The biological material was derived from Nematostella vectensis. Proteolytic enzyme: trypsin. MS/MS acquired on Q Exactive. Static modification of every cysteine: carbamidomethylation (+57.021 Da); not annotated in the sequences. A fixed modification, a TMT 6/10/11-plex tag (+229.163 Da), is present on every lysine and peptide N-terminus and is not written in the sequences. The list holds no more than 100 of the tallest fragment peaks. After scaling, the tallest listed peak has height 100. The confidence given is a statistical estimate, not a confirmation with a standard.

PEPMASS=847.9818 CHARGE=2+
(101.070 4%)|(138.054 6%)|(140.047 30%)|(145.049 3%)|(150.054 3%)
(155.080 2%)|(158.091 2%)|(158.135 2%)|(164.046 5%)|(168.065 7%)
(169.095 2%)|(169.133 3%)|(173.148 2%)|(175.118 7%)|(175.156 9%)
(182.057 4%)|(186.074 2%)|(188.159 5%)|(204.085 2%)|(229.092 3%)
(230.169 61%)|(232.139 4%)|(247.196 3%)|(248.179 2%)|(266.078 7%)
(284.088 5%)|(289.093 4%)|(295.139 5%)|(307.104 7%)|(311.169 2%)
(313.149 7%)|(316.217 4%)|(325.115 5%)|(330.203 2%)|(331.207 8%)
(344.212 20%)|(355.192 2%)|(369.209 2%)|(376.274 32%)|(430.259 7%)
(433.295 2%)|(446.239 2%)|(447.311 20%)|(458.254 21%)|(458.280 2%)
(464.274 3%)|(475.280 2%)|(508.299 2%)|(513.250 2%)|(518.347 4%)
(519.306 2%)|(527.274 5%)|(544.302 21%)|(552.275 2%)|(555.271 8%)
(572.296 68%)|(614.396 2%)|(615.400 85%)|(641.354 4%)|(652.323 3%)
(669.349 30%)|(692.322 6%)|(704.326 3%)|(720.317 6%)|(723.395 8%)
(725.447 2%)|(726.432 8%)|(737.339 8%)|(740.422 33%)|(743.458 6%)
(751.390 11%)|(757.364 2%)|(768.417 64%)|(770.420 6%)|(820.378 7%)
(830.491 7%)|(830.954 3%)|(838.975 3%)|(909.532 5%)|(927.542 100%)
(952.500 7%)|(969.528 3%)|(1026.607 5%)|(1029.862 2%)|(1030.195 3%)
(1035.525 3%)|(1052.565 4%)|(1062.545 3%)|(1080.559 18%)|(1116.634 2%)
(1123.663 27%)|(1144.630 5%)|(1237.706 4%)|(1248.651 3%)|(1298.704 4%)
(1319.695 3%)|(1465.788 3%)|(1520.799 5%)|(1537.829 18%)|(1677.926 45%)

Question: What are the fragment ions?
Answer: 376.274 (y1 +K), 447.311 (y2 +A), 518.347 (y3 +A), 615.400 (y4 +P), 743.458 (y5 +Q), 830.491 (y6 +S), 927.542 (y7 +P), 464.274 (y7++), 1026.607 (y8 +V), 1123.663 (y9 +P), 1237.706 (y10 +N), 344.212 (b1 +N), 458.254 (b2 +N), 572.296 (b3 +N), 669.349 (b4 +P), 768.417 (b5 +V), 952.500 (b7 +PS), 1080.559 (b8 +Q), 1248.651 (b10 +PA), 1319.695 (b11 +A), 726.432 (y5-NH3), 909.532 (y7-H2O), 555.271 (b3-NH3), 652.323 (b4-NH3), 751.390 (b5-NH3), 1062.545 (b8-H2O), 316.217 (a1), 430.259 (a2), 544.302 (a3), 641.354 (a4), 740.422 (a5), 1052.565 (a8), 838.975 (prec-H2O++), 169.095 (int PA), 229.092 (int NN), 295.139 (int PSQ-H2O), 311.169 (int NPV), 313.149 (int PSQ), 552.275 (int PSQPAA), 101.070 (Imm-Q), 230.169 (cleaved tag)

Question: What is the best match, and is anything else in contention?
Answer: NNNPVPSQPAAK (high, 99%)